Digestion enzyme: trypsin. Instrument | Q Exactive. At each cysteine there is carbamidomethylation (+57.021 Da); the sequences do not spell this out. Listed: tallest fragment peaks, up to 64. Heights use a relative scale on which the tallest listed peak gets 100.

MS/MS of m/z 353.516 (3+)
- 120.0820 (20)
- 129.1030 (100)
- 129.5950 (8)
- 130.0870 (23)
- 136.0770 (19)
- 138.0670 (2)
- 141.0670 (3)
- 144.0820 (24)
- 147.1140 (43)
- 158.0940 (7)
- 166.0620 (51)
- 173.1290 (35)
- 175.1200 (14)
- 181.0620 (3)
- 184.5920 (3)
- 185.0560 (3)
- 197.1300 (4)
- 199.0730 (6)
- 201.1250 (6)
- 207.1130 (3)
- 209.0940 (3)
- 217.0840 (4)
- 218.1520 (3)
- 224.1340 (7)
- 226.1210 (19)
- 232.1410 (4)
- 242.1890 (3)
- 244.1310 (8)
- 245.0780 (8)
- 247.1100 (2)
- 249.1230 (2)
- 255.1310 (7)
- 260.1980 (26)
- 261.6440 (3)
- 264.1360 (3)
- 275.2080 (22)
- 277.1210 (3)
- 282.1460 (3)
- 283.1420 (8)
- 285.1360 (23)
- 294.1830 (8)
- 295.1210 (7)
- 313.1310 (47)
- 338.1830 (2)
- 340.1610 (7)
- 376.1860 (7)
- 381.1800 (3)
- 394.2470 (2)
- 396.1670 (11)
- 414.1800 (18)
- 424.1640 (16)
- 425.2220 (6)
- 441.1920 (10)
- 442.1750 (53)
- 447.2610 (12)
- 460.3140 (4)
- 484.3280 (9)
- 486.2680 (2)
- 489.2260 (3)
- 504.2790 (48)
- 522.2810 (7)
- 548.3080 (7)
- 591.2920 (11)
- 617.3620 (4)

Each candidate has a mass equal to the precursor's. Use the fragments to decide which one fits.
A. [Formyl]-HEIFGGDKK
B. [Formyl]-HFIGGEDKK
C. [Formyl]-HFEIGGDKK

[Formyl]-HFEIGGDKK, candidate C.

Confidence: probable, 90%
Identified fragments:
mz,ion
120.0820,Imm-F
129.1030,y1-H2O
129.5950,y2-NH3^2
130.0870,y1-NH3
138.0670,a1
147.1140,y1
166.0620,b1
224.1340,y4^2
244.1310,y5-NH3^2
249.1230,internal FE-CO
275.2080,y2
277.1210,internal FE
285.1360,a2
295.1210,b2-H2O
313.1310,b2
414.1800,a3
424.1640,b3-H2O
442.1750,b3
447.2610,y4
486.2680,y5-H2O
504.2790,y5
617.3620,y6